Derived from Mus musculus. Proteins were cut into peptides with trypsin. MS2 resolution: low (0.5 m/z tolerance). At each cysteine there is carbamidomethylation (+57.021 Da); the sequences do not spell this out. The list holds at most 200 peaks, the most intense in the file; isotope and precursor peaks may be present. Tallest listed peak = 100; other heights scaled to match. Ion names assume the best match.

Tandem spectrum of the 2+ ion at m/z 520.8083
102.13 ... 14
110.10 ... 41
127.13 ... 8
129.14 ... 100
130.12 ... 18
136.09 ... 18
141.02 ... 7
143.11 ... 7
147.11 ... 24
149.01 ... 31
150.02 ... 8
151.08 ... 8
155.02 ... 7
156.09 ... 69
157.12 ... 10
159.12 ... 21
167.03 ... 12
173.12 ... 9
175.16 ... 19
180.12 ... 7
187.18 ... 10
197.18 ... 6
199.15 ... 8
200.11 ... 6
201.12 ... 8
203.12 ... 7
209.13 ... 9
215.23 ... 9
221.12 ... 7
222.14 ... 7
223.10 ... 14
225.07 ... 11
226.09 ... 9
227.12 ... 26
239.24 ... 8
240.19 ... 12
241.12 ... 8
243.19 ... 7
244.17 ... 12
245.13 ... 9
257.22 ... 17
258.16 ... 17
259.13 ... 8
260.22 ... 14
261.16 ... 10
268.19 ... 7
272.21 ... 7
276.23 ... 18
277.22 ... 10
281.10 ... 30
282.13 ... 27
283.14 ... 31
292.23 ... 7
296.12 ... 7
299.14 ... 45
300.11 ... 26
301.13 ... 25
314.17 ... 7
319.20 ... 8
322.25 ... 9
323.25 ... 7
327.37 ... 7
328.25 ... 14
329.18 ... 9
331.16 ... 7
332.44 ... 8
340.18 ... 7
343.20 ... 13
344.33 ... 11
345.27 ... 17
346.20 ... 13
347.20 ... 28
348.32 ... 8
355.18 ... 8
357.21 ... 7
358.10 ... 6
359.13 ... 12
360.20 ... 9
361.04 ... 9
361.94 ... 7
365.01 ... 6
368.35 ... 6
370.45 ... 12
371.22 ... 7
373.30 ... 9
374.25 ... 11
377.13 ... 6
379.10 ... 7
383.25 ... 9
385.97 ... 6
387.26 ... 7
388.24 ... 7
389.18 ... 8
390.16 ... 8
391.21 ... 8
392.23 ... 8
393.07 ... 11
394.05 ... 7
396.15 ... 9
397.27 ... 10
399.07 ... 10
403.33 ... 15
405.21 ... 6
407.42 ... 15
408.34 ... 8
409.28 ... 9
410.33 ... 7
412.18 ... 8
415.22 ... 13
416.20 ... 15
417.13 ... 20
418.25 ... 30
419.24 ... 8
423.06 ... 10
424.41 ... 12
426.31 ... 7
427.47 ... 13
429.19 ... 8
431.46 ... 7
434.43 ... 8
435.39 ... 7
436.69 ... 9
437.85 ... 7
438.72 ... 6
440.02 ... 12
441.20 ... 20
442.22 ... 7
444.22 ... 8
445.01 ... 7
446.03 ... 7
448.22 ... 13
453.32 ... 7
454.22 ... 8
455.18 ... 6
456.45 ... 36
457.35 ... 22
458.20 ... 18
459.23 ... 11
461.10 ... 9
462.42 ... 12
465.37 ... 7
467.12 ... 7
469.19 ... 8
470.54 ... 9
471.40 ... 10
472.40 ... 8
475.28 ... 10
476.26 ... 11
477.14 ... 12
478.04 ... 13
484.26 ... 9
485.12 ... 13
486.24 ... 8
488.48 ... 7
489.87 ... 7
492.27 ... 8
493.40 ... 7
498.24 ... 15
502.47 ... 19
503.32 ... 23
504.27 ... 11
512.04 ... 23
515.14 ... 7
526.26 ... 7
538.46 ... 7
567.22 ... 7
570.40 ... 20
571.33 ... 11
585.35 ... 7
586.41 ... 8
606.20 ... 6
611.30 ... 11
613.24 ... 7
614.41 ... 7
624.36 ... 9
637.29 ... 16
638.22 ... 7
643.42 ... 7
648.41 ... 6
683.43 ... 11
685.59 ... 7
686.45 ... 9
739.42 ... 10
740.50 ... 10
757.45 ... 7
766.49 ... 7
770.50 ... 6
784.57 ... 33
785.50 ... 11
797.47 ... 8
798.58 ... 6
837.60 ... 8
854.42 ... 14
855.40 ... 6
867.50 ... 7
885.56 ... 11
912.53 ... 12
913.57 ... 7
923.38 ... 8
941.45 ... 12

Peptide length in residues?
9 residues in total.

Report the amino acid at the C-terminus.
H (histidine).

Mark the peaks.
156.09 (y1), 227.12 (y2), 328.25 (y3), 441.20 (y4), 570.40 (y5), 683.43 (y6), 784.57 (y7), 912.53 (y8), 257.22 (b2), 471.40 (b4), 885.56 (b8), 209.13 (y2-H2O), 239.24 (b2-H2O), 240.19 (b2-NH3), 340.18 (b3-H2O), 453.32 (b4-H2O), 867.50 (b8-H2O), 512.04 (p-H2O++), 110.10 (imm(H)), 442.22 (y4 iso1), 785.50 (y7 iso1), 913.57 (y8 iso1)

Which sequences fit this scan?
KKTIELTAH, very high

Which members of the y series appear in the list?
y1, y2, y3, y4, y5, y6, y7 and y8.

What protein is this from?
Aquaporin-5 (Aqp5, Q9WTY4), residues 257 to 265.

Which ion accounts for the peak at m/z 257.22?
Identity of m/z 257.22: b2 - the first 2 residues (KK), charge 1+.